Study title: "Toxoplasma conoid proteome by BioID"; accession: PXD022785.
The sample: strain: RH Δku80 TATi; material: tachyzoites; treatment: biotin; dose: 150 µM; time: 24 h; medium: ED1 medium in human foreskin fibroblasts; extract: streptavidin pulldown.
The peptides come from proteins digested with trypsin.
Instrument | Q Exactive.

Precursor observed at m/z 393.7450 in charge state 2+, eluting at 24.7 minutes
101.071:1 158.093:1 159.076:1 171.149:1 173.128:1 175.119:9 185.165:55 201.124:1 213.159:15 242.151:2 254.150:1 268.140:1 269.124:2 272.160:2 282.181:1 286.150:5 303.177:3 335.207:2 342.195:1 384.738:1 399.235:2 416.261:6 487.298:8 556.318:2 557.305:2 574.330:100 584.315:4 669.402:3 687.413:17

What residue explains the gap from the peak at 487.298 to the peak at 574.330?
gap=87.032; residue=serine (S); residue mass=87.032

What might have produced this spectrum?
VLSALQR (confidence 99%)

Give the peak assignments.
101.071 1 Q immonium
158.093 1 y1-17
159.076 1 int SA
171.149 1 unknown
173.128 1 int LS-28
175.119 9 y1
185.165 55 a2
201.124 1 int LS
213.159 15 b2
242.151 2 int LQ
254.150 1 int LSA-18
268.140 1 unknown
269.124 2 unknown
272.160 2 int LSA
282.181 1 b3-18
286.150 5 y2-17
303.177 3 y2
335.207 2 y6-18(2+)
342.195 1 unknown
384.738 1 parent-18(2+)
399.235 2 y3-17
416.261 6 y3
487.298 8 y4
556.318 2 y5-18
557.305 2 y5-17
574.330 100 y5
584.315 4 unknown
669.402 3 y6-18
687.413 17 y6

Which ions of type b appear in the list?
b2.

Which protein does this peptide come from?
Acetyl-CoA carboxylase ACC1 (TGVEG_221320, B9QH60), residues 870 to 876 (other genes whose proteins hold it: 1).